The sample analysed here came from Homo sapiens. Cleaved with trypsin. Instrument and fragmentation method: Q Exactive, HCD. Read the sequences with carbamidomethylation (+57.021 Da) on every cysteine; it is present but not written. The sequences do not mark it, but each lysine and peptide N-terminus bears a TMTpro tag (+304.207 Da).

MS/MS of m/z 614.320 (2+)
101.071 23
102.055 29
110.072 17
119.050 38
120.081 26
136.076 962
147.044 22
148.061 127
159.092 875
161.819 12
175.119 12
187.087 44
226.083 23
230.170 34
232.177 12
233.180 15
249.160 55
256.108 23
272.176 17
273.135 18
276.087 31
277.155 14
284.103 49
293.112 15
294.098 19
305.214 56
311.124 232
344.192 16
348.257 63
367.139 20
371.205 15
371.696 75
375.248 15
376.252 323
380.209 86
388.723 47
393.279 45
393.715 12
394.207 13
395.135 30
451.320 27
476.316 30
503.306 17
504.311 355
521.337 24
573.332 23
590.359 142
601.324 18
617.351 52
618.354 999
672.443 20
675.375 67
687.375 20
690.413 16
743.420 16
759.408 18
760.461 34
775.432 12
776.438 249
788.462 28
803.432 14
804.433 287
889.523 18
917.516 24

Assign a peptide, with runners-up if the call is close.
AQNWIYE [0.95]

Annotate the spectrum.
* 101.071 = immonium Q
* 102.055 = immonium E
* 136.076 = immonium Y
* 148.061 = y1
* 159.092 = immonium W
* 249.160 = internal IY-CO
* 277.155 = internal IY
* 293.112 = y2-H2O
* 305.214 = tag ion
* 311.124 = y2
* 348.257 = a1
* 376.252 = b1
* 476.316 = a2
* 504.311 = b2
* 590.359 = a3
* 601.324 = b3-NH3
* 618.354 = b3
* 776.438 = a4
* 804.433 = b4
* 889.523 = a5
* 917.516 = b5

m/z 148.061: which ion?
m/z 148.061, ion y1, the last residue (E), charge 1+.

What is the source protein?
Nucleoside diphosphate kinase A (NME1, P15531), residues 146 to 152.

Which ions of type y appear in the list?
y1 and y2.

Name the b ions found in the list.
b1, b2, b3, b4 and b5.